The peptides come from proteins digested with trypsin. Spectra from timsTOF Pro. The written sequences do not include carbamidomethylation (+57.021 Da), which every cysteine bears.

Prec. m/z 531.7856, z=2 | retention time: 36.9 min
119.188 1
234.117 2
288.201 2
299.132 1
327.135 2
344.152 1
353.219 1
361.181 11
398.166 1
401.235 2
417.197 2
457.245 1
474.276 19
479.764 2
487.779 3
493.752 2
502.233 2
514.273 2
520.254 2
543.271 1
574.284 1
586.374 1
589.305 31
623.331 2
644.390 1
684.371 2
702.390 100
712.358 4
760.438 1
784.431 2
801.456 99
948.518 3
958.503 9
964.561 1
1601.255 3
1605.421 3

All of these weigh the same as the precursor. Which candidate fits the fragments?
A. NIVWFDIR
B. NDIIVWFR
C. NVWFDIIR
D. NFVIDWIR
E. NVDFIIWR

D. b and y ions matched to peaks: 2 for A, 1 for B, 2 for C, 8 for D and 4 for E.

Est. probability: 0.99
Identified fragments:
ion	m/z
y2+	288.201
y5+	702.390
y6+	801.456
y6++	401.235
y7+	948.518
b3+	361.181
b4+	474.276
b5+	589.305
y5-H2O+	684.371
y6-NH3+	784.431
b3-NH3+	344.152
b4-NH3+	457.245